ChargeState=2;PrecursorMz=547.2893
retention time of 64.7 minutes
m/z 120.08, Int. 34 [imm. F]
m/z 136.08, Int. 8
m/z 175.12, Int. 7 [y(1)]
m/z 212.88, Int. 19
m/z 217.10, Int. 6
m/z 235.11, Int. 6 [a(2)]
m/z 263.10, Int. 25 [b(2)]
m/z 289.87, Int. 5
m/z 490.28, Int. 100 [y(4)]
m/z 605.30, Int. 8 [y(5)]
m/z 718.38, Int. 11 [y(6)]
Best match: FDILDPAFR
Probability correct: 99%
Modified residues: none
Molecular formula: C52H76N12O14
Theoretical neutral mass: 1092.5604 Da
Share of listed intensity explained: 84%
Backbone bonds with an ion: 5 of 8
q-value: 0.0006
Source protein: Type I restriction enzyme endonuclease subunit (hsdR, Q578W6)
Position in protein: 812-820
Protein's organism: Brucella abortus
Neutral mass: 1092.564 Da
Order taken from the database: F1-D2, P6-F8

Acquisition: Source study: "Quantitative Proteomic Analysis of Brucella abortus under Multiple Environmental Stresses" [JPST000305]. The sample was obtained from Brucella abortus. Cells were washed, sonicated in lysis buffer, then proteins were reduced, alkylated and trypsin-digested in solution. Nano-LC C18, 195 min gradient, Q Exactive HF, data-dependent top-15 HCD, label-free quantification with Proteome Discoverer/SEQUEST. Sample conditions: strain: 104-M; material: cells. Enzymatic digestion was performed using trypsin.